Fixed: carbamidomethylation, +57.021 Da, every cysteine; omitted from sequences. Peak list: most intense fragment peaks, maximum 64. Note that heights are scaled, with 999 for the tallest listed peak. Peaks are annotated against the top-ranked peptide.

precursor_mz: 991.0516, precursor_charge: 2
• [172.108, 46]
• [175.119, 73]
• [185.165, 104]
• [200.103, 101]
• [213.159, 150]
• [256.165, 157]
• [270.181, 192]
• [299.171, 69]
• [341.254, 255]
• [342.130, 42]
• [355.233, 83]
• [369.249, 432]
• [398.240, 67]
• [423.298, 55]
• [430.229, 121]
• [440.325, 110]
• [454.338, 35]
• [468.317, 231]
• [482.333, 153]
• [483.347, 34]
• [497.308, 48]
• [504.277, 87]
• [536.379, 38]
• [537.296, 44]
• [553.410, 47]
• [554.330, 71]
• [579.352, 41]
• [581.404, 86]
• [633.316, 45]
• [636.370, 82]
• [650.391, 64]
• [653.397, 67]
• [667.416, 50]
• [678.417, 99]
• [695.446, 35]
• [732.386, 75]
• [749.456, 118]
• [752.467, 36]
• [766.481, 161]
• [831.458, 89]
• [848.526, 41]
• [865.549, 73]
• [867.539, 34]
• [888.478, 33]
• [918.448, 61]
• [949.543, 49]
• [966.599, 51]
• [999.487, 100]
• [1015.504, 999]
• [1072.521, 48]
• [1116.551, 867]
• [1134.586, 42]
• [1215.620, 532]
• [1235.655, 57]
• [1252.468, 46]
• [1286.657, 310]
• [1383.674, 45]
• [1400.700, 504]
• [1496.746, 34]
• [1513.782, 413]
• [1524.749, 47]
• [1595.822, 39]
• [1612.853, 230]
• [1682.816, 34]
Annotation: 175.119 y1, 185.165 a2, 213.159 b2, 256.165 internal VGV, 270.181 b3, 299.171 internal LNA, 341.254 a4, 355.233 internal VGVV, 369.249 b4, 398.240 internal VLNA, 440.325 a5, 468.317 b5, 504.277 y4, 553.410 a6, 581.404 b6, 633.316 y5, 678.417 b7-NH3, 695.446 b7, 732.386 y6, 749.456 b8-NH3, 766.481 b8, 848.526 b9-NH3, 865.549 b9, 918.448 y8, 966.599 b10, 1015.504 y9, 1116.551 y10, 1215.620 y11, 1286.657 y12, 1383.674 y13-NH3, 1400.700 y13, 1496.746 y14-NH3, 1513.782 y14, 1595.822 y15-NH3, 1612.853 y15
Best hit: LVGVVLNAVTPGEVESLER [confident, 99%]
Chemical formula: C87H149N23O29
Monoisotopic mass: 1980.0892 Da
Precursor error: -0.3 ppm
Share of listed intensity explained: 80%
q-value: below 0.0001
Neutral mass: 1980.089 Da

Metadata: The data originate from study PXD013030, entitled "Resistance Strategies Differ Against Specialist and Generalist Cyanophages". Sample details: organism: Synechococcus; treatment: uninfected. Digest: trypsin. Peptides were fragmented with HCD and the spectra were recorded on Q Exactive.